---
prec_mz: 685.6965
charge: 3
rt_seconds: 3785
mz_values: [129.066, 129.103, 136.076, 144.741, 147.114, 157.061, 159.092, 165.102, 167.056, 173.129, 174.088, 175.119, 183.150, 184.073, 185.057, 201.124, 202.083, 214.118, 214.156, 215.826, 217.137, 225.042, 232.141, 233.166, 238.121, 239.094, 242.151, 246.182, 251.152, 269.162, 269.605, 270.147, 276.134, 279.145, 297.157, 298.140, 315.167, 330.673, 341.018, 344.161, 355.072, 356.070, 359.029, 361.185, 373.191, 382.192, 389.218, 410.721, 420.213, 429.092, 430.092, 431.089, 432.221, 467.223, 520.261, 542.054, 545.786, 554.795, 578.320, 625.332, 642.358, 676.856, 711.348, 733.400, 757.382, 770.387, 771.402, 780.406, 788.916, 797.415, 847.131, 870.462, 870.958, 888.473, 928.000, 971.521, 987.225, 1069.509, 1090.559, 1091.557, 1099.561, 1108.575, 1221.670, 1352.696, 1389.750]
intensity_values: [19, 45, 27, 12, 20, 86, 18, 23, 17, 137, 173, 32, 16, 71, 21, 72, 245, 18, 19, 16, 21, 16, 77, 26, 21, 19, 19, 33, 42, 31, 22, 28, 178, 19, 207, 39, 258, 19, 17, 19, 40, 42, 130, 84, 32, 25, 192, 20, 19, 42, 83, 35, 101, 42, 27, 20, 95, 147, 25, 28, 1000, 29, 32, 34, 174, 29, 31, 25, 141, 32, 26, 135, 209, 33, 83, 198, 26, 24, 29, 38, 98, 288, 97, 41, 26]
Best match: NSIFQLMIHTLDPLAEGR - 99%
PTMs: none | Elemental formula: C91H147N25O27S | Calculated monoisotopic mass: 2054.0619 Da | Precursor mass error: +2.8 ppm | Bond coverage: 15 of 17 | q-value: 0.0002 | Protein: Isoform 2 of Sodium/potassium/calcium exchanger 2 (SLC24A2, Q9UI40-2) | Protein's organism: Homo sapiens | Precursor neutral mass: 2054.068 Da
Assignments:
  173.129 int(SI-28)
  174.088 a2
  175.119 y1
  184.073 b2-18
  185.057 b2-17
  201.124 int(SI)
  202.083 b2
  214.156 int(QL-28)
  232.141 y2
  242.151 int(QL)
  251.152 int(IH)
  276.134 int(FQ)
  297.157 b3-18
  298.140 b3-17
  315.167 b3
  344.161 y3-17
  361.185 y3
  373.191 int(QLM)
  382.192 int(MIH)
  389.218 int(IFQ)
  432.221 y4
  467.223 int(HTLD)
  520.261 int(FQLM)
  545.786 y10-18(2+)
  554.795 y10(2+)
  625.332 y6-17
  642.358 y6
  676.856 y12(2+)
  733.400 y13(2+)
  757.382 y7
  788.916 y14-17(2+)
  797.415 y14(2+)
  870.462 y8
  870.958 y15(2+)
  971.521 y9
  1090.559 y10-18
  1091.557 y10-17
  1108.575 y10
  1221.670 y11
  1352.696 y12

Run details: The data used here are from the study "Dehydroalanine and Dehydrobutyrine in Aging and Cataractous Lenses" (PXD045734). Source organism: Homo sapiens. Recorded for this sample: material: lens fiber cells; extract: urea-insoluble fraction; lens region: outer nucleus. Digestion protease: trypsin. Fragmentation: HCD; instrument: Q Exactive.